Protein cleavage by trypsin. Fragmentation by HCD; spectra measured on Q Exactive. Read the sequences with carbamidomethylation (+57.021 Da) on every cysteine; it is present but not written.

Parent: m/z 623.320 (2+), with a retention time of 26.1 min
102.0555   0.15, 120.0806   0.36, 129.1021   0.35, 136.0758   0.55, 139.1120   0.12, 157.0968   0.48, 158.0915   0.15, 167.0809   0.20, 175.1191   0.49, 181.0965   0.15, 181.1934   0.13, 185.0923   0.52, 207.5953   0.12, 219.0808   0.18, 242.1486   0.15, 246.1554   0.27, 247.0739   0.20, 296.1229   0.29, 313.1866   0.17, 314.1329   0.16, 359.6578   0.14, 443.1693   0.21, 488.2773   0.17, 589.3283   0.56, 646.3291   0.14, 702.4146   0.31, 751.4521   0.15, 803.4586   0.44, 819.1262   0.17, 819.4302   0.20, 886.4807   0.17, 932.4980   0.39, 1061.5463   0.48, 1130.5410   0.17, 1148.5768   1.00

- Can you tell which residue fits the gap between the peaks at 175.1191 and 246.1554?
  Here the gap is 71.0363, a match for alanine (A) with its residue mass of 71.0371.

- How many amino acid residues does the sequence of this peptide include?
  The peptide has 11 residues.

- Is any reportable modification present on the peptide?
  No modifications to list.

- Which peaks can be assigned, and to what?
  1148.5768 [y10], 589.3283 [y5], 185.0923 [b2], 175.1191 [y1], 157.0968 [a2], 1061.5463 [y9], 803.4586 [y7], 932.4980 [y8], 702.4146 [y6], 296.1229 [b3-H2O], 246.1554 [y2], 443.1693 [b4], 167.0809 [b2-H2O], 488.2773 [y4], 314.1329 [b3], 158.0915 [y1-NH3], 102.0555 [imm E]

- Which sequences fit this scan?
  PSEETLTIEAR (confident, 99%)